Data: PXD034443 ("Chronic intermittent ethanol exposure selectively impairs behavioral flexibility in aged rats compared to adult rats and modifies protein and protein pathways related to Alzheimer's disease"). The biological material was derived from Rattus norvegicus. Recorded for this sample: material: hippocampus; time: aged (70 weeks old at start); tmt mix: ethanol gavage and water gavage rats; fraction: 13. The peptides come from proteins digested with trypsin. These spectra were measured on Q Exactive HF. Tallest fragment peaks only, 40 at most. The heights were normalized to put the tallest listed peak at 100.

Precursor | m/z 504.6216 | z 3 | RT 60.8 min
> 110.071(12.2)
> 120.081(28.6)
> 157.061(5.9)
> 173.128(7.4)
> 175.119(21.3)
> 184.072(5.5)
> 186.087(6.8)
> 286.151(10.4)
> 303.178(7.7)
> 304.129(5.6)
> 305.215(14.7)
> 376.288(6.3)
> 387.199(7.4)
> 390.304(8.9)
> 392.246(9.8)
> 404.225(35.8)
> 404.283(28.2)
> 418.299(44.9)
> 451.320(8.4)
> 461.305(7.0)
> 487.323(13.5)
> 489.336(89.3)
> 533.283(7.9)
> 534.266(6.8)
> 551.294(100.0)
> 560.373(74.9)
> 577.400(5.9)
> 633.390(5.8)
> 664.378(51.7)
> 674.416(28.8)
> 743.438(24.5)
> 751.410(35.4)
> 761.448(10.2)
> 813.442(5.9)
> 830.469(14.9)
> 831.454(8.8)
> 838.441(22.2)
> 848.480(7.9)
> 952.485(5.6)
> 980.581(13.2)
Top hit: [+304.2071]-LAANSSLFTQR, 0.99
Calculated mass: 1510.8428 Da; Explained intensity: 83%; Backbone bonds with an ion: 10 of 10; Protein match: Citron rho-interacting kinase (Cit, E9PSL7); Residues: 831-841; Precursor neutral mass: 1510.843 Da; Residues the ladder does not order: none
Interpreted peaks: y1 at 175.119, y2 at 303.178, y3 at 404.225, y4 at 551.294, y5 at 664.378, y6 at 751.410, y7 at 838.441, y8 at 952.485, b1 at 418.299, b2 at 489.336, b3 at 560.373, b4 at 674.416, b5 at 761.448, b6 at 848.480, y2-NH3 at 286.151, y3-NH3 at 387.199, y4-H2O at 533.283, y4-NH3 at 534.266, b5-H2O at 743.438, b6-H2O at 830.469, b6-NH3 at 831.454, a1 at 390.304, AN internal at 186.087, immonium F at 120.081, cleaved tag at 305.215